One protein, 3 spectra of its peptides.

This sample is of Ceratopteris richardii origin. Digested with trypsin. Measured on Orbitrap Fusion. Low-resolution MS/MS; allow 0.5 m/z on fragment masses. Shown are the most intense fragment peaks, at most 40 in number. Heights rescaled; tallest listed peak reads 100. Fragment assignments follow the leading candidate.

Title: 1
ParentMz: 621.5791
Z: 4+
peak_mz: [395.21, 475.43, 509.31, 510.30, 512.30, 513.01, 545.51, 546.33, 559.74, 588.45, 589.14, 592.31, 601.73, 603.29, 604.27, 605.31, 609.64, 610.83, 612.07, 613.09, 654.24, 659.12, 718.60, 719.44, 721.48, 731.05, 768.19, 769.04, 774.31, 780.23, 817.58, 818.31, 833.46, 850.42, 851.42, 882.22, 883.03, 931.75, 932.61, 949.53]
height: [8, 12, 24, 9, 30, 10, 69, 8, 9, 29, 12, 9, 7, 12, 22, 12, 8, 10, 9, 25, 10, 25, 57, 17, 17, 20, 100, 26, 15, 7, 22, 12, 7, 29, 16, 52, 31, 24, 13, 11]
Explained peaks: b14^2+ (768.19); b15^3+ (545.51); b13^2+ (718.60); b16^2+ (882.22); y7 (850.42); b17^2+ (931.75); y4 (509.31); b15^2+ (817.58); y6 (721.48); y7 isotope (851.42); y8^2+ (475.43); y8 (949.53); b12^2+ (654.24); y4 isotope (510.30); y3 (395.21); y7-NH3 (833.46)
Leading candidate: RPLFGHDLPASDEVVEVLNTFK
Posterior probability: 99%

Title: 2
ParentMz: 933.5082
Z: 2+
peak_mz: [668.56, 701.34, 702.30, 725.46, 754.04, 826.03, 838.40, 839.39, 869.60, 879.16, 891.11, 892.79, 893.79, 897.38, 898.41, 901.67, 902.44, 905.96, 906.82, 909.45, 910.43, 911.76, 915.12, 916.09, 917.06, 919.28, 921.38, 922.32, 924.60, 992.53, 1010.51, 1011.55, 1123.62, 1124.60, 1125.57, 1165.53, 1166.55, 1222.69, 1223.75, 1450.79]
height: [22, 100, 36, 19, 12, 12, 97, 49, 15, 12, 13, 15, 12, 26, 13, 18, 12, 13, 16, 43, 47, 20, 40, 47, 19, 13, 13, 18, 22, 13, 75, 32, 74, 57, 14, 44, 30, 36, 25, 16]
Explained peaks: y6 (701.34); y7 (838.40); y9 (1010.51); y10 (1123.62); y10 isotope (1124.60); y7 isotope (839.39); b11 (1165.53); y8 (909.45); y6 isotope (702.30); y11 (1222.69); y9 isotope (1011.55); b11 isotope (1166.55); y11 isotope (1223.75); y12^2+ (668.56); prec-H2O^2+ (924.60); y13 (1450.79); y9-H2O (992.53); y15^2+ (826.03)
Leading candidate: SQTVDLVLTAHPTQSIR
Posterior probability: 98%

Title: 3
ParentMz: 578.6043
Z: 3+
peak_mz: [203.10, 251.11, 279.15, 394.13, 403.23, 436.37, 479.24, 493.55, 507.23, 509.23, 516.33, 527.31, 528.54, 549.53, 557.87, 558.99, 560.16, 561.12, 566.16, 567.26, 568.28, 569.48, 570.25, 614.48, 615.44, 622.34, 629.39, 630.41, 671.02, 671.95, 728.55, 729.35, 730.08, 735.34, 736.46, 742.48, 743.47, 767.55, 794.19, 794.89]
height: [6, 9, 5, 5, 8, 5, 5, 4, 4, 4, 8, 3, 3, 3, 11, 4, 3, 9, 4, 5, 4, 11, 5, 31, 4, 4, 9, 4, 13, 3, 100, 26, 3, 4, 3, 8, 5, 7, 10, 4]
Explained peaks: y12^2+ (728.55); y10^2+ (614.48); y11^2+ (671.02); y13^2+ (794.19); a2 (251.11); b2 (279.15); b3 (394.13); y7^2+ (436.37); b4 (507.23)
Leading candidate: FMDILQDLHGEEMR
Posterior probability: 99%

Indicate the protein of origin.
phosphoenolpyruvate carboxylase (KP509_20G053500, A0A8T2SG43).

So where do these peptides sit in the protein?
FMDILQDLHGEEMR (51-64), SQTVDLVLTAHPTQSIR (175-191), RPLFGHDLPASDEVVEVLNTFK (505-526).

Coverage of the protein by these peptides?
5% of the protein: 53 of 973 residues.